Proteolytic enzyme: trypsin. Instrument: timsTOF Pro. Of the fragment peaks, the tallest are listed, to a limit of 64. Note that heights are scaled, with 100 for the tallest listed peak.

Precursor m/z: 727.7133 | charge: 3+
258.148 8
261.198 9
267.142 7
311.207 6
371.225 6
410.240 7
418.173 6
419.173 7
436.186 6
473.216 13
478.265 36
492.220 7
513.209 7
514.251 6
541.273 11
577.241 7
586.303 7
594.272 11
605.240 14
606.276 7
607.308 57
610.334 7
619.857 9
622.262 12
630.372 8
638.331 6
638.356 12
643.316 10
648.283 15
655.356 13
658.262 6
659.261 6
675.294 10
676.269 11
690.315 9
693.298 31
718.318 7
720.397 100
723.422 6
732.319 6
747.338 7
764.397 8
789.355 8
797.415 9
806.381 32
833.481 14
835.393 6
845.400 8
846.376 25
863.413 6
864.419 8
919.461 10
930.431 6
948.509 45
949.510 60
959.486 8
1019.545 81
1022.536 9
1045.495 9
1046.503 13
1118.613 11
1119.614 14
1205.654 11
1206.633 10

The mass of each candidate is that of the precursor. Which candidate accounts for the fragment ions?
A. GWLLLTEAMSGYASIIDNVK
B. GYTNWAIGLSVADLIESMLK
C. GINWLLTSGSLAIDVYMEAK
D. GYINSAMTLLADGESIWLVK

It's B: GYTNWAIGLSVADLIESMLK.

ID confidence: secure
Peak labels: 418.173 b4-H2O | 436.186 b4 | 473.216 int TNWA | 478.265 y4 | 605.240 b5-NH3 | 607.308 y5 | 622.262 b5 | 675.294 b6-H2O | 676.269 b6-NH3 | 693.298 b6 | 720.397 y6 | 789.355 b7-NH3 | 806.381 b7 | 833.481 y7 | 845.400 b8-H2O | 846.376 b8-NH3 | 863.413 b8 | 948.509 y8 | 1019.545 y9 | 1045.495 b10-H2O | 1046.503 b10-NH3 | 1118.613 y10 | 1119.614 y10+i | 1205.654 y11